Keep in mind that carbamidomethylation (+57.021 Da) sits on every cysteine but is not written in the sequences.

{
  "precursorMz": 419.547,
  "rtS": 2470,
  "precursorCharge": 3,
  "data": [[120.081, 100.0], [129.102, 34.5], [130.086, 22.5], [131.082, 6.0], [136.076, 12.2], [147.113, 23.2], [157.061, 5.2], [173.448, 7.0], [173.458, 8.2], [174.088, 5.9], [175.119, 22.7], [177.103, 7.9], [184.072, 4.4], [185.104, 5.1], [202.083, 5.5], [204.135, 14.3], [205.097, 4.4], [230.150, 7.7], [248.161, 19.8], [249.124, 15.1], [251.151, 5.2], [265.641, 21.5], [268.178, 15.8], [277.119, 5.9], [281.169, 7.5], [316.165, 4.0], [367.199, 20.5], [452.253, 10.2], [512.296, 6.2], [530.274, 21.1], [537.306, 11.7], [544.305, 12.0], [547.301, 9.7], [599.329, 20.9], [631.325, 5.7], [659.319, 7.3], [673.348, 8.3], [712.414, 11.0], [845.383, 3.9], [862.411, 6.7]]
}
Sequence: KRFDEEGFTK - 0.99
Modifications: none
Formula: C56H85N15O18
Theoretical neutral mass: 1255.6197 Da
Explained intensity: 61%
Cleavages seen: 5 of 9
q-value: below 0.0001
Protein: Nicotinate phosphoribosyltransferase (pncB, D5RBZ8)
Location: 291-300
Taxon: Fusobacterium nucleatum
Observed mass: 1255.619 Da
Order taken from the database: K1-D4
Peaks accounted for: {"120.081": "imm F", "129.102": "y1-H2O", "130.086": "y1-NH3", "147.113": "y1", "177.103": "GF-CO internal", "205.097": "GF internal", "230.150": "y2-H2O", "248.161": "y2", "249.124": "FT internal", "265.641": "b4-NH3²⁺", "268.178": "b2-NH3", "452.253": "y4", "530.274": "b4-NH3", "547.301": "b4", "659.319": "b5-NH3", "845.383": "b7-NH3", "862.411": "b7"}

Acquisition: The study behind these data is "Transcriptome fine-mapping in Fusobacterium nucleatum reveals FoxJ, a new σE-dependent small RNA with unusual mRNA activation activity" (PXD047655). The sample was sourced from Fusobacterium nucleatum subsp. nucleatum ATCC 23726. Experimental condition: strain: ATCC 23726; material: cells; genome: NZ_CP028109.1. Enzyme: trypsin. How were the spectra acquired? On Orbitrap Fusion, using HCD.